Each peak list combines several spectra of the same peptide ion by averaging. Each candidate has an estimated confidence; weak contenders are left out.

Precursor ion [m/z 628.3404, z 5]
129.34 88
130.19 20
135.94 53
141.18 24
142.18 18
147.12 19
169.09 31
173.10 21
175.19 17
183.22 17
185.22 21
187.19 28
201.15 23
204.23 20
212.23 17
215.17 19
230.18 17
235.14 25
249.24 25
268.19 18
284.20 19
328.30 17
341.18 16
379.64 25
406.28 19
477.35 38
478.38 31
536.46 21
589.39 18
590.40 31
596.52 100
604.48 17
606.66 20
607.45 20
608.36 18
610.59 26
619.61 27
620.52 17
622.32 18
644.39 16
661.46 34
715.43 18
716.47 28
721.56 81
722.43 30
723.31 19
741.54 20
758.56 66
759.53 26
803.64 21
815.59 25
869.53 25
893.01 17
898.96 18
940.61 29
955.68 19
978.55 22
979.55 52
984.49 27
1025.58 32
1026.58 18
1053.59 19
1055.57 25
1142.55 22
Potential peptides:
  LTTKPNESLYEQKPEEPKPAVPALAASTK (0.90)
Modifications: none | Theoretical neutral mass: 3136.6656 Da | Intensity explained: 31%
Interpreted peaks: y_1 147.12; y_4 406.28; y_5 477.35; y_6 590.40; y_7 661.46; y_8 758.56; y_11 1025.58; y_16++ 803.64; y_25+++ 898.96; b_2 215.17; b_6++ 328.30; b_9 984.49; b_14++ 815.59; y_7-NH3 644.39; y_8-NH3 741.54; a_2 187.19; immonium Y 135.94; y_8 isotope 759.53; y_11 isotope 1026.58

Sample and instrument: Material from Zea mays was analysed. Note that fragmentation was by HCD. Low-resolution MS/MS; allow 0.5 m/z on fragment masses.